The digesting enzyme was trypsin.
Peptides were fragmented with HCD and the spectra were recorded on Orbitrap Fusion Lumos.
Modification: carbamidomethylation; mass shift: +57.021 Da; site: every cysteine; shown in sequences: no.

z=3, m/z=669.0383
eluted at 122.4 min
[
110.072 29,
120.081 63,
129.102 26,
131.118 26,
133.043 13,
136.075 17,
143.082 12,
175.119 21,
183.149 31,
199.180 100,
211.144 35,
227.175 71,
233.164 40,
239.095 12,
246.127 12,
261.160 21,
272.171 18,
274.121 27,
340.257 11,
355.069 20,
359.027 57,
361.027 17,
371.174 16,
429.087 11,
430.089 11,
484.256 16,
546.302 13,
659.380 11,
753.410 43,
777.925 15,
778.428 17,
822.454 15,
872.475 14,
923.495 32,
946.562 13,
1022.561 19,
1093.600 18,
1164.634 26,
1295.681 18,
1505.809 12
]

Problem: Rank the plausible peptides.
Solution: LILCPLMAAVTYINEKR [near certain, 99%]

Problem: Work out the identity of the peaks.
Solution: immonium C(cam) at 133.043, immonium Y at 136.075, AA internal at 143.082, y1 at 175.119, PL-CO internal at 183.149, a2 at 199.180, PL internal at 211.144, b2 at 227.175, LC-CO internal at 246.127, LC internal at 274.121, b3 at 340.257, LCP internal at 371.174, ILCP internal at 484.256, y4 at 546.302, y5 at 659.380, y13^2 at 753.410, y6 at 822.454, y7 at 923.495, y8 at 1022.561, y9 at 1093.600, y10 at 1164.634, y11 at 1295.681, y13 at 1505.809

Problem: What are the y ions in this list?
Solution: y1, y4, y5, y6, y7, y8, y9, y10, y11 and y13.

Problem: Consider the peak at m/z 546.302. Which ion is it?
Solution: At m/z 546.302: y4, corresponding to the last 4 residues (NEKR), charge 1+.